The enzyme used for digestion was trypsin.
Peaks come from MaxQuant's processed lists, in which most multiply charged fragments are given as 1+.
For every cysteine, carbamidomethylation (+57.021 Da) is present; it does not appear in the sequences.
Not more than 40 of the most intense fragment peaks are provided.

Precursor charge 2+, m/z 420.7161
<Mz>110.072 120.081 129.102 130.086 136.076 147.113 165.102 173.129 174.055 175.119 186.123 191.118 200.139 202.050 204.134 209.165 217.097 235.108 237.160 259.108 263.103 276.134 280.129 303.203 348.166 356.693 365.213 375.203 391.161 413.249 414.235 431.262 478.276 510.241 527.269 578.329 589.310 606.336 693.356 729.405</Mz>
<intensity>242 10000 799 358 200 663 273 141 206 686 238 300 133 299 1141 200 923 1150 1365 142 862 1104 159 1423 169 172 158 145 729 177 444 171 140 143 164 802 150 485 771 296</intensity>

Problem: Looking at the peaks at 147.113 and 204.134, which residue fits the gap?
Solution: Gap: 57.021 | Match: glycine (G) | Residue mass: 57.021

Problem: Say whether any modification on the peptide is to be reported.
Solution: No, none to report.

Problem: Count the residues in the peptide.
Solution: It contains 7 residues.

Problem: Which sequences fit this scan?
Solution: FDFQVGK
Match confidence: 99%
Competing matches: n/a

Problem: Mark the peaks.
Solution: 147.11 (y1 +K) | 204.13 (y2 +G) | 303.20 (y3 +V) | 431.26 (y4 +Q) | 578.33 (y5 +F) | 693.36 (y6 +D) | 263.10 (b2 +FD) | 129.10 (y1-H2O) | 130.09 (y1-NH3) | 186.12 (y2-H2O) | 413.25 (y4-H2O) | 414.24 (y4-NH3) | 235.11 (a2) | 276.13 (internal-FQ) | 375.20 (internal-FQV) | 391.16 (internal-DFQ) | 120.08 (imm(F))

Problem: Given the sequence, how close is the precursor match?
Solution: The error is -0.1 ppm, given a calculated m/z of 420.7162.

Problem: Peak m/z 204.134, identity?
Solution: The signal at m/z 204.134 is annotated y2: the last 2 residues (GK), charge 1+.

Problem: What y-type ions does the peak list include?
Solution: y1, y2, y3, y4, y5 and y6.

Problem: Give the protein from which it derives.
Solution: SWI/SNF complex subunit SMARCC2 isoform X1 (LOC118278285, A0A9R0ESI7, Spodoptera frugiperda), residues 111 to 117 (other genes whose proteins hold it: 2).